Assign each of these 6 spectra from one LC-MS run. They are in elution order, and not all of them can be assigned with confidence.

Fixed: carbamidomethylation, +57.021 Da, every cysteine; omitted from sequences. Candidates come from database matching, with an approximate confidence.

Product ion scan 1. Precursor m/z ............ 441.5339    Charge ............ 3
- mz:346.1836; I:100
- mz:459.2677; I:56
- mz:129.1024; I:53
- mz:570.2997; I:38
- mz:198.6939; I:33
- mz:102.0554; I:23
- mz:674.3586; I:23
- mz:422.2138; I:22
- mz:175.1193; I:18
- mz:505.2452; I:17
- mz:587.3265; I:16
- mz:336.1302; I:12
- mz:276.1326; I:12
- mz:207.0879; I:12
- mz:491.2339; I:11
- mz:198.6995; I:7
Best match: SKS[Phospho]HESQLGNR, 95%
Error: +1.7 ppm
Precursor neutral mass: 1321.580 Da
Explained peaks:
m/z 102.0554: E immonium
m/z 175.1193: y1
m/z 276.1326: b5-H3PO4++
m/z 346.1836: y3
m/z 422.2138: b4-H3PO4
m/z 459.2677: y4
m/z 505.2452: y9-H3PO4++
m/z 570.2997: y5-NH3
m/z 587.3265: y5
m/z 674.3586: y6

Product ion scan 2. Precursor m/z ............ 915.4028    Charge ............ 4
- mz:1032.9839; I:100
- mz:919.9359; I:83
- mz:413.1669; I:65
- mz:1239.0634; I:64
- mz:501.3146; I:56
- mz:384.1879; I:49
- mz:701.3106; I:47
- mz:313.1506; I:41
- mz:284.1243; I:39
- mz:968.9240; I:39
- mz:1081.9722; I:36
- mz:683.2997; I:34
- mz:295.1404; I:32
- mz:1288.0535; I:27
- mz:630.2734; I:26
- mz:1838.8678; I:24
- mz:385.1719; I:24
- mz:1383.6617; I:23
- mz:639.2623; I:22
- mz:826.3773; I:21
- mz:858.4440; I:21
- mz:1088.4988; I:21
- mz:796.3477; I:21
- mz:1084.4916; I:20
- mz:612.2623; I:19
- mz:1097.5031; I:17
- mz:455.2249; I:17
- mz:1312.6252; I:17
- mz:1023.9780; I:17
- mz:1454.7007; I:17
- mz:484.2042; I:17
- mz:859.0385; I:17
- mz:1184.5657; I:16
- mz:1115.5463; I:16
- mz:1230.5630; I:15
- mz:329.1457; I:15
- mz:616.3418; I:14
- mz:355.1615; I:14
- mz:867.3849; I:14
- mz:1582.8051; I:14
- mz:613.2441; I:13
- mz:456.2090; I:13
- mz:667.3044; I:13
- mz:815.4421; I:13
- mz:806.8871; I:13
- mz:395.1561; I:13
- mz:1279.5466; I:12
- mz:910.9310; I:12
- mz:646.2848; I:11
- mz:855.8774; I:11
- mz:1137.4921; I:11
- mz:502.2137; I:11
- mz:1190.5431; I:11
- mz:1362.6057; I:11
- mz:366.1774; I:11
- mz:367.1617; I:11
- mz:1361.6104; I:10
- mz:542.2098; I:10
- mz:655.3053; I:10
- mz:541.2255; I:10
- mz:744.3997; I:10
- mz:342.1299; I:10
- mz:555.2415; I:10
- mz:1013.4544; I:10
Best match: AQETEAAPSQAPADEPEPESAAAQS[Phospho]QENQDTRPK, 98%
Error: +3.2 ppm
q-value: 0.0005
Precursor neutral mass: 3657.582 Da
Explained peaks:
m/z 284.1243: int. PAD
m/z 295.1404: int. PSQ-H2O
m/z 313.1506: int. PSQ
m/z 329.1457: b3
m/z 342.1299: int. DEP
m/z 355.1615: int. APAD
m/z 384.1879: int. APSQ
m/z 385.1719: int. PESA
m/z 413.1669: b4-NH3
m/z 456.2090: int. PESAA
m/z 501.3146: y4
m/z 541.2255: b5-H2O
m/z 542.2098: b5-NH3
m/z 612.2623: b6-H2O
m/z 613.2441: b6-NH3
m/z 616.3418: y5
m/z 630.2734: b6
m/z 639.2623: int. PADEPE
m/z 646.2848: y17+++
m/z 683.2997: b7-H2O
m/z 701.3106: b7
m/z 744.3997: y6
m/z 806.8871: y15-H3PO4++
m/z 855.8774: y15++
m/z 858.4440: y7
m/z 859.0385: y23+++
m/z 867.3849: b9-H2O
m/z 919.9359: y17-H3PO4++
m/z 968.9240: y17++
m/z 1013.4544: b10
m/z 1032.9839: y19-H3PO4++
m/z 1081.9722: y19++
m/z 1084.4916: b11
m/z 1097.5031: y20-H3PO4++
m/z 1115.5463: y9
m/z 1137.4921: y20-H2O++
m/z 1184.5657: y10-H3PO4
m/z 1190.5431: y22-H3PO4++
m/z 1239.0634: y23-H3PO4++
m/z 1279.5466: y23-NH3++
m/z 1288.0535: y23++
m/z 1312.6252: y11-H3PO4
m/z 1383.6617: y12-H3PO4
m/z 1454.7007: y13-H3PO4
m/z 1838.8678: y17-H3PO4

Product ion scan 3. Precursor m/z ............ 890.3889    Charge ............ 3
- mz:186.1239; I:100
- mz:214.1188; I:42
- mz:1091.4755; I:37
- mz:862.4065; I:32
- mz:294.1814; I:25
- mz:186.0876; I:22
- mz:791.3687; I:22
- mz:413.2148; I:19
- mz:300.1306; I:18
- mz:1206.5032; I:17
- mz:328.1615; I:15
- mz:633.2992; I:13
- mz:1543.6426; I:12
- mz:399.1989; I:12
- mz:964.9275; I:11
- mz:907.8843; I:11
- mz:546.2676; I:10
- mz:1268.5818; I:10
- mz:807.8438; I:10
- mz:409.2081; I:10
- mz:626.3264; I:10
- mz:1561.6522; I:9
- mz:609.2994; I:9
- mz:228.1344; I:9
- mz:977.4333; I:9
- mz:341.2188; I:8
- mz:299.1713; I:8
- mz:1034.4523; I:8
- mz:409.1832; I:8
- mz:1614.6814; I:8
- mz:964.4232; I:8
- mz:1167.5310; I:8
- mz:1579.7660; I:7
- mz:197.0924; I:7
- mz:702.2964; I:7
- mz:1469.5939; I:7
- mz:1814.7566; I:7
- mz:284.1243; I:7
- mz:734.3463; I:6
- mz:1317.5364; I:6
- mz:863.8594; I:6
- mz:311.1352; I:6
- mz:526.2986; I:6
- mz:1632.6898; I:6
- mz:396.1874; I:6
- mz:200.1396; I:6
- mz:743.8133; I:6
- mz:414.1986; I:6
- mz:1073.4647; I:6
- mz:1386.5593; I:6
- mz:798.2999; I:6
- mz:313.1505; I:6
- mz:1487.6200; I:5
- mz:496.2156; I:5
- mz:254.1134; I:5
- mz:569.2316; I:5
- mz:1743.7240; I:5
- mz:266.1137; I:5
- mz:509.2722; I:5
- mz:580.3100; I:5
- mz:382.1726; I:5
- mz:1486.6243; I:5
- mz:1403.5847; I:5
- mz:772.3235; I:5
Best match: NVNANLLAEAGTS[Phospho]QDGGDAGTSHDFK, 98%
Error: +1.7 ppm
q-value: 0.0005
Precursor neutral mass: 2668.145 Da
Explained peaks:
m/z 186.0876: int. NA
m/z 186.1239: a2
m/z 197.0924: b2-NH3
m/z 200.1396: int. NL-CO
m/z 214.1188: b2
m/z 228.1344: int. NL
m/z 294.1814: y2
m/z 299.1713: int. ANL
m/z 300.1306: int. NAN
m/z 311.1352: b3-NH3
m/z 328.1615: b3
m/z 341.2188: int. NLL
m/z 382.1726: b4-NH3
m/z 396.1874: y7++
m/z 399.1989: b4
m/z 409.2081: y3
m/z 413.2148: int. NANL
m/z 496.2156: b5-NH3
m/z 546.2676: y4
m/z 609.2994: b6-NH3
m/z 626.3264: b6
m/z 633.2992: y5
m/z 702.2964: y14-H3PO4++
m/z 734.3463: y6
m/z 791.3687: y7
m/z 862.4065: y8
m/z 977.4333: y9
m/z 1034.4523: y10
m/z 1073.4647: y11-H2O
m/z 1091.4755: y11
m/z 1206.5032: y12
m/z 1317.5364: y13-NH3
m/z 1403.5847: y14-H3PO4
m/z 1561.6522: b15-NH3
m/z 1632.6898: y17-H3PO4

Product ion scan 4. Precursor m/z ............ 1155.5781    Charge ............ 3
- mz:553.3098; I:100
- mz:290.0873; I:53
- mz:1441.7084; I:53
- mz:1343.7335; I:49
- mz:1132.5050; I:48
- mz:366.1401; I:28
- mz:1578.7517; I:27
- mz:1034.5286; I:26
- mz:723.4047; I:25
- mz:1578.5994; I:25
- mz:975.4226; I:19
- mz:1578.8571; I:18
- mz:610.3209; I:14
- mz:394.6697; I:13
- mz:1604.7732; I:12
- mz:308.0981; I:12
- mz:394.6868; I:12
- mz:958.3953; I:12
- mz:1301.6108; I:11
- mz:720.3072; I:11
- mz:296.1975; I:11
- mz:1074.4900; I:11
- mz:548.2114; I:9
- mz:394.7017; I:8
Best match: ATM[Oxidation]AQNENVVVQPVVAENIPVIPLSDS[Phospho]PPPSR, 60%
Precursor neutral mass: 3463.712 Da
Explained peaks:
m/z 296.1975: int. PVV
m/z 553.3098: y5
m/z 610.3209: int. PVVAEN
m/z 720.3072: y6
m/z 958.3953: b9-NH3
m/z 975.4226: b9
m/z 1034.5286: y10-H3PO4
m/z 1074.4900: b10
m/z 1132.5050: y10
m/z 1301.6108: b12
m/z 1343.7335: y13-H3PO4
m/z 1441.7084: y13

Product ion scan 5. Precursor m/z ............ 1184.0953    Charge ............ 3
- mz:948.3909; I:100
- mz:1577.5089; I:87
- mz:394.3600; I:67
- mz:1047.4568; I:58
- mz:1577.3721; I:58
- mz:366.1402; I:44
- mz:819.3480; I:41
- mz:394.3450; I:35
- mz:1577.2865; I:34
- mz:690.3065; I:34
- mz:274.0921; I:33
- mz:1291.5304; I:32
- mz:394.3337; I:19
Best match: YEDEVFGDS[Phospho]EPELDEES[Phospho]EDEVEEEQEER, 55%
Precursor neutral mass: 3549.264 Da
Explained peaks:
m/z 690.3065: y5
m/z 819.3480: y6
m/z 948.3909: y7
m/z 1047.4568: y8
m/z 1291.5304: y10

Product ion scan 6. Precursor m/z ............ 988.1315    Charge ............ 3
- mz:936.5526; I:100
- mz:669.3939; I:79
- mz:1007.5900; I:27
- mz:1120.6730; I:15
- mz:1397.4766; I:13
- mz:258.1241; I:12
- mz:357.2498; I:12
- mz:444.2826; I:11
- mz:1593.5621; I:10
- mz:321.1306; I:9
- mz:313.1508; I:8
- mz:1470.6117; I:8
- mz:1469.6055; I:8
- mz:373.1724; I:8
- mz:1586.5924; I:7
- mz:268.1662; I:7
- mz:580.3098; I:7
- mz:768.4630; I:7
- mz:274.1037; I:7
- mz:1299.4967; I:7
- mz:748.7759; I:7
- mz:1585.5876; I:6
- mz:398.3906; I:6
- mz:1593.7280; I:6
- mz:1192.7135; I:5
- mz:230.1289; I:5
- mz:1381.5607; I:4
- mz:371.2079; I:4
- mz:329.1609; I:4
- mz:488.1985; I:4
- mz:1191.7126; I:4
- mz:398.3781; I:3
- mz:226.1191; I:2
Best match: SGEVDATS[Phospho]DQEESVAWALAPAVPQSPLK, 50%; else SGEVDAT[Phospho]SDQEESVAWALAPAVPQSPLK, 25%; else SGEVDATSDQEES[Phospho]VAWALAPAVPQSPLK, 15%
Too few site-determining ions to place the modification firmly.
Precursor neutral mass: 2961.373 Da
Explained peaks (first sequence):
m/z 226.1191: int. PQ
m/z 230.1289: int. AW-CO
m/z 258.1241: int. AW
m/z 268.1662: int. PAV
m/z 274.1037: b3
m/z 313.1508: int. PQS
m/z 329.1609: int. AWA
m/z 357.2498: y3
m/z 371.2079: int. WAL
m/z 373.1724: b4
m/z 444.2826: y4
m/z 488.1985: b5
m/z 580.3098: int. PAVPQS
m/z 669.3939: y6
m/z 768.4630: y7
m/z 936.5526: y9
m/z 1007.5900: y10
m/z 1120.6730: y11
m/z 1191.7126: y12
m/z 1192.7135: y12 isotope
m/z 1397.4766: b13-H2O
m/z 1585.5876: b15
m/z 1586.5924: b15 isotope

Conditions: The sample derives from Homo sapiens. The study examines how the DNA double strand break inducer etoposide changes phosphorylation of the NF-kB subunit RelA and its binding partners over time in U2OS cells. HA-RelA was immunoprecipitated from cells treated with etoposide for 30, 60 or 120 min or with DMSO vehicle, with three biological replicates each. Phosphopeptides were then quantified label-free. Protease for the digest: trypsin. Mass spectrometer: Q Exactive HF. Fragmentation method: HCD.